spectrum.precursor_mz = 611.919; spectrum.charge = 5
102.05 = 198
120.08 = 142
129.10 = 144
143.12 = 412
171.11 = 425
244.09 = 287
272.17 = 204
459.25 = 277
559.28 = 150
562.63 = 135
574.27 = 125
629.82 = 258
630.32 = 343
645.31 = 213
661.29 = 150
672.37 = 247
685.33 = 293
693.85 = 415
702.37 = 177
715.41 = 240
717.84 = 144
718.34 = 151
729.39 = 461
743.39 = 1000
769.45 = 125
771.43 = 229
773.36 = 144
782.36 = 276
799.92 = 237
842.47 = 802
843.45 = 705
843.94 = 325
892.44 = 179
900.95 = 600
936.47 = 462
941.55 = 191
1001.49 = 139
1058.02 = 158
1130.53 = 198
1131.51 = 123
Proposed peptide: VASSRLDIVNEADSLVQKTQQQADHFR [0.99]
Mods: none
Bond coverage: 16 of 26
Source protein: Uncharacterized protein (Amuc_0164, B2ULW4)
Taxon: Akkermansia muciniphila
Annotated peaks:
y3 459.25
y4 574.27
y5 645.31
y6 773.36
y9 1130.53
y10^2 629.82
y11^2 693.85
y12^2 743.39
y13^2 799.92
y14^2 843.45
y14^3 562.63
y15^2 900.95
y16^2 936.47
y18^2 1058.02
b2 171.11
b7 729.39
b8 842.47
b9 941.55
y11-NH3^2 685.33
y15-NH3^2 892.44
a2 143.12
int NE 244.09
imm E 102.05
imm F 120.08
y10^2 isotope 630.32

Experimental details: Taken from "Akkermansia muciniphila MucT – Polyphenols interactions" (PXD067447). The analysed material came from Akkermansia muciniphila ATCC BAA-835. The sample: strain: MucT (ATCC BAA-835); material: cells; medium: basal medium; treatment: vehicle control; time: 21 h. Cleaved with trypsin. Recorded with HCD fragmentation (instrument: Orbitrap Exploris 480).